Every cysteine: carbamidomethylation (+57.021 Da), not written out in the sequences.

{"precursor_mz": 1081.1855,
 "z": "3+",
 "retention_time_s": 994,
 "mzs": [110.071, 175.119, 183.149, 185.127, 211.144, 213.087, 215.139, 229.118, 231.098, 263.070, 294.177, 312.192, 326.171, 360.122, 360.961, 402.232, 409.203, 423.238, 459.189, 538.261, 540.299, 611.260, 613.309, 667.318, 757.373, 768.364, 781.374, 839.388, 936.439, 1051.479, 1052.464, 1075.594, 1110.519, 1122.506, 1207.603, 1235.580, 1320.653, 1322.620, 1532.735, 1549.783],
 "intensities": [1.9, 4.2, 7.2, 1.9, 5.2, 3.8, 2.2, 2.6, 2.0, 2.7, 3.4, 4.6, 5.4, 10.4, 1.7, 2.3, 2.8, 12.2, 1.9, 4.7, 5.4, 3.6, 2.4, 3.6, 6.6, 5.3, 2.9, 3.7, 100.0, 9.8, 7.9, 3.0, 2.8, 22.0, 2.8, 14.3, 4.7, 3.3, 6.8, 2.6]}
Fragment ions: imm(H) 110.071, y1+ 175.119, PL-CO internal 183.149, LA internal 185.127, PL internal 211.144, DP internal 213.087, LT internal 215.139, b2+ 229.118, TE internal 231.098, PLT internal 312.192, b3+ 326.171, y3+ 423.238, y4+ 538.261, b5+ 540.299, y5+ 667.318, y6+ 768.364, y7+ 839.388, y8+ 936.439, y9+ 1051.479, b10+ 1075.594, y10+ 1122.506, y11+ 1235.580
Suggested sequence: IDPLTLDGLHM(+15.99)LNDPDMVLADPATEDTFR, probability 50%; else IDPLTLDGLHMLNDPDM(+15.99)VLADPATEDTFR, probability 45%
These differ only in where the modification sits.
Measured neutral mass: 3240.535 Da

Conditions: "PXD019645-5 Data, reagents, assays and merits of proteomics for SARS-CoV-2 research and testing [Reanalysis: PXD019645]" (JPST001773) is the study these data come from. Digestion was done with trypsin. MS/MS acquired on Orbitrap Fusion Lumos.